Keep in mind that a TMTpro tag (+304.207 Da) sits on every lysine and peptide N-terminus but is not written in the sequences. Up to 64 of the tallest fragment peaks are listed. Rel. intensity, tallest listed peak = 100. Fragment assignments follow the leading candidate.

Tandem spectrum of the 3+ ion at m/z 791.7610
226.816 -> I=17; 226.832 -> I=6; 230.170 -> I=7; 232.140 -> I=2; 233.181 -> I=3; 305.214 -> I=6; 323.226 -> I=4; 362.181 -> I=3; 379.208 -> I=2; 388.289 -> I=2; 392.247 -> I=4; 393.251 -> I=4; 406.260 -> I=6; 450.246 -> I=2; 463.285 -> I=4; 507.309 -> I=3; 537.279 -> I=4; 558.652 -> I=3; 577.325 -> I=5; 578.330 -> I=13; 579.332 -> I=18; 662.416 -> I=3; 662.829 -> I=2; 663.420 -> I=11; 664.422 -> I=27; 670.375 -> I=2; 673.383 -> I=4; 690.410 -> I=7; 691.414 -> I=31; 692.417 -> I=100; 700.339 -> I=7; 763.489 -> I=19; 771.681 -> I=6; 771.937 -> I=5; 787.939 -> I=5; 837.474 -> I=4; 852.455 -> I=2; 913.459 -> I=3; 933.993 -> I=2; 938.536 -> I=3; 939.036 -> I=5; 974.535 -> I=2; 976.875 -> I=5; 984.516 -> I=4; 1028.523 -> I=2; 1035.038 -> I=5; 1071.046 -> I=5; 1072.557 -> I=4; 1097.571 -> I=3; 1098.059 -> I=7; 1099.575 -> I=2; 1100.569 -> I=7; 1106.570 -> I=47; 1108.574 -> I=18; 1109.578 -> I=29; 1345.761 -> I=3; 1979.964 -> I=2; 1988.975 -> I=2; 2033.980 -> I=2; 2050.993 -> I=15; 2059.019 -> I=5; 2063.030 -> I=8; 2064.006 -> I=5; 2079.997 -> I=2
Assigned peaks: y2 +GR (232.140) | y3 +F (379.208) | y4 +A (450.246) | y5 +S (537.279) | y6 +Y (700.339) | y8 +NV (913.459) | y9 +K (1345.761) | y9(2+) (673.383) | y12(2+) +TQE (852.455) | y13(2+) +Y (933.993) | y14(2+) +T (984.516) | b1 +T (406.260) | b2 +T (507.309) | b3 +Y (670.375) | b6 +TQE (1028.523) | b8(2+) +KN (787.939) | b9(2+) +V (837.474) | y3-NH3 (362.181) | whole tag (305.214)
Putative peptide: TTYTQEKNVYSAFGR - 0.90
Modifications: only the fixed ones | Calculated mass: 2372.2622 Da | Intensity explained: 12% | Bond coverage: 11 of 14 | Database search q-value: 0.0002 | Protein match: YdiY protein (ydiY, Q6MRC5) | Residues: 52-66 | Organism: Bdellovibrio bacteriovorus | Measured neutral mass: 2372.261 Da | Order not shown by the fragments: T4-E6, G14-R15

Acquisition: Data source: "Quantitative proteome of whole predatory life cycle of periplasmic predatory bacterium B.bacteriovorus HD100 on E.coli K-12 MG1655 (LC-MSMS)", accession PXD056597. The sample was obtained from Bdellovibrio bacteriovorus HD100. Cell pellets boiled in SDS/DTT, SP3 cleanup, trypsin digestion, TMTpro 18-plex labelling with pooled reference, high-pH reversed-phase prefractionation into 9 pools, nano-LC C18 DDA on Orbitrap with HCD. Experimental condition: strain: HD100 and K-12 MG1655; material: cell pellet; genotype: wild type; medium: Ca/HEPES buffer. The sample was digested using trypsin. What were the spectra measured on? Orbitrap Fusion Lumos.